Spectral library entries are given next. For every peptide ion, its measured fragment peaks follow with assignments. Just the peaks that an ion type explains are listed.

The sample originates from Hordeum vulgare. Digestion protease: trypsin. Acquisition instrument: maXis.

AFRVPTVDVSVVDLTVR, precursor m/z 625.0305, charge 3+
375.236 | 32 [y3]
401.208 | 5 [int. VDVS]
413.208 | 8 [int. PTVD]
443.746 | 7 [b8^2+]
474.286 | 20 [b4]
488.321 | 46 [y4]
493.283 | 10 [b9^2+]
603.351 | 88 [y5]
654.381 | 9 [b6-H2O]
672.389 | 7 [b6]
702.418 | 100 [y6]
743.462 | 7 [a7]
771.457 | 9 [b7]
801.487 | 25 [y7]
886.484 | 36 [b8]
888.520 | 47 [y8]
985.550 | 10 [b9]
1054.577 | 11 [b10-H2O]
Probability: 0.99